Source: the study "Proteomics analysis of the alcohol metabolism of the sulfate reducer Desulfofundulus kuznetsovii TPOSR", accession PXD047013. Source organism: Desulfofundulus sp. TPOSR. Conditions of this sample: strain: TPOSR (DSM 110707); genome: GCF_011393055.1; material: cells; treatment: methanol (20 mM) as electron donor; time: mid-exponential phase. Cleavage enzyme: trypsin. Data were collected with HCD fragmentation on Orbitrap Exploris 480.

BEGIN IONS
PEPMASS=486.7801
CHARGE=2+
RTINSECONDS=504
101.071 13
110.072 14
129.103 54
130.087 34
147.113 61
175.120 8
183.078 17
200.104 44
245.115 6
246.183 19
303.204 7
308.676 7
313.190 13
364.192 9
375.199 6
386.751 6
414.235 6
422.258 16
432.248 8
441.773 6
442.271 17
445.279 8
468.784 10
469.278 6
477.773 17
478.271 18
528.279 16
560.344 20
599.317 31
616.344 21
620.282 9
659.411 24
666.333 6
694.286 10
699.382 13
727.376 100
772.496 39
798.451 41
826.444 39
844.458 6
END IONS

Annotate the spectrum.
ion	m/z
y1	147.11
y2	246.18
y4	445.28
y7^2+	422.26
b4	528.28
b5	599.32
b6	727.38
b6^2+	364.19
b7	826.44
y1-18	129.10
y1-17	130.09
a6	699.38
a7	798.45
parent-18^2+	477.77
parent-17^2+	478.27
int. AQ	200.10
immonium Q	101.07

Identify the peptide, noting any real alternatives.
ERLEAQVK
Probability: 98%

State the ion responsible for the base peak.
The peak at m/z 727.376 is the ion b6, which here means the first 6 residues (ERLEAQ), charge 1+.

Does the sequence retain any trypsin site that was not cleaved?
The missed-cleavage count is 1, with no cut after R2.

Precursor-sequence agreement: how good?
Error +5.8 ppm vs. calculated m/z 486.7773.

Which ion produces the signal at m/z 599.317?
The ion observed at m/z 599.317 is b5. It represents the first 5 residues (ERLEA), charge 1+.